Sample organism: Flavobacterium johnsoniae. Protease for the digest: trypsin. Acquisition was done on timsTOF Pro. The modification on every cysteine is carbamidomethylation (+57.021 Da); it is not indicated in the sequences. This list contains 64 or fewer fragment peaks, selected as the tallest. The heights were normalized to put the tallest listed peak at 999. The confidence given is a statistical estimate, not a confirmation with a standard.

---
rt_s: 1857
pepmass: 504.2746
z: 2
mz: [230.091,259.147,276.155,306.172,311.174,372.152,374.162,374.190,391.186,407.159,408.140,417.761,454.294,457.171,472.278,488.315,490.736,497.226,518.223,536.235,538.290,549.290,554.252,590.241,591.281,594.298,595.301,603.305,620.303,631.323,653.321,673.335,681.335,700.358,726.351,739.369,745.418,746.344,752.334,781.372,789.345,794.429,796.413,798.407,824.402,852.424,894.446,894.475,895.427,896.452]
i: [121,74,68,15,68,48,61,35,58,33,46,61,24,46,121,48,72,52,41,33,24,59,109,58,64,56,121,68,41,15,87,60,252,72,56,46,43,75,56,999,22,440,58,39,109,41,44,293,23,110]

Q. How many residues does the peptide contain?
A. A total of 9 residues.

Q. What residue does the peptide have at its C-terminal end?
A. It is lysine (K).

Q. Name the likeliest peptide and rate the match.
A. IIGAVYDEK, 0.99

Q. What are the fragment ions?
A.
* 276.155 = y2
* 374.162 = y3-NH3
* 391.186 = y3
* 408.140 = int. YDE
* 454.294 = b5
* 536.235 = y4-H2O
* 554.252 = y4
* 653.321 = y5
* 781.372 = y7
* 894.446 = y8

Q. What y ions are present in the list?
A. y2, y3, y4, y5, y7 and y8.

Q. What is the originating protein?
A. AsmA protein (SAMN05444388_10772, A0A1M5QKM3), residues 916 to 924.